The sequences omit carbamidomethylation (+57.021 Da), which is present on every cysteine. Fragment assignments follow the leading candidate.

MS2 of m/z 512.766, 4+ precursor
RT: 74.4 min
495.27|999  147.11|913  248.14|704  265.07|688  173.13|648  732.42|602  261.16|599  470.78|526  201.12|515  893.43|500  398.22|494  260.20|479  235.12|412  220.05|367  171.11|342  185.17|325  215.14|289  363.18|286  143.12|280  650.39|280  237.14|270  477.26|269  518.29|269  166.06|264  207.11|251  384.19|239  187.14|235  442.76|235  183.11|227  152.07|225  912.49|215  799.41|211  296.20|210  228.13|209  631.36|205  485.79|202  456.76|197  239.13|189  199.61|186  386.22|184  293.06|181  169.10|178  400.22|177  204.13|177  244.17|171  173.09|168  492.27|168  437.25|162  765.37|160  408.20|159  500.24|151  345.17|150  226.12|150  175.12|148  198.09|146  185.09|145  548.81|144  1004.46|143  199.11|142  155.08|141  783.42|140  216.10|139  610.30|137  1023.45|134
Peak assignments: none
Matches: not identified
Precursor neutral mass: 2047.035 Da

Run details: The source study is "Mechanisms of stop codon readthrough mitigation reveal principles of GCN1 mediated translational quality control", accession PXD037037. The study covers Caenorhabditis elegans and Homo sapiens. The protein sample was treated with trypsin for digestion. Tandem mass spectra were obtained on Q Exactive HF by means of HCD fragmentation.